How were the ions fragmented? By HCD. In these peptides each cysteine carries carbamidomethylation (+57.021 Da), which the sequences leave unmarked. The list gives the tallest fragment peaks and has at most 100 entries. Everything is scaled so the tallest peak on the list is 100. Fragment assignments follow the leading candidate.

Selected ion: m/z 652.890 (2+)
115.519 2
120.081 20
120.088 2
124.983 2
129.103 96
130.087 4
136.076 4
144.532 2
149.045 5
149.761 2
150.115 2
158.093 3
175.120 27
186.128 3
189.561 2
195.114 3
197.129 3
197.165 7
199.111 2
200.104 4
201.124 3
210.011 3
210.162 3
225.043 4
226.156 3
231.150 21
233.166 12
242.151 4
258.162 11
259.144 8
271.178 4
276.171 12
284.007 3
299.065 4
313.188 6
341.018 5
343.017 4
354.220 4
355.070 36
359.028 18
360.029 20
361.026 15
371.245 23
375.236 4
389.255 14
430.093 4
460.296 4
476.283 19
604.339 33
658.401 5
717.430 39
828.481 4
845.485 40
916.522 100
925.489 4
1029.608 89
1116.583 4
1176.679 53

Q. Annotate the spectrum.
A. y1 +R = 175.12; y3 +SI = 375.24; y4 +T = 476.28; y5 +Q = 604.34; y6 +L = 717.43; y7 +Q = 845.49; y8 +A = 916.52; y9 +I = 1029.61; y10 +F = 1176.68; b2 +KF = 276.17; b3 +I = 389.26; b4 +A = 460.30; y1-NH3 = 158.09; y2-NH3 = 271.18; b2-H2O = 258.16; b2-NH3 = 259.14; b3-H2O = 371.25; AQ internal = 200.10; SI internal = 201.12; QL internal = 242.15; IAQ internal = 313.19; imm. F = 120.08

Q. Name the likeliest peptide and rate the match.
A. {"KFIAQLQTSIR": "99%"}

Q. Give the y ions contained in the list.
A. y1, y3, y4, y5, y6, y7, y8, y9 and y10.

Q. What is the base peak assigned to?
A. What appears at m/z 916.522 is y8, namely the last 8 residues (AQLQTSIR), charge 1+.

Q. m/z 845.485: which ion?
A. The ion y7 gives the peak at m/z 845.485; it corresponds to the last 7 residues (QLQTSIR), charge 1+.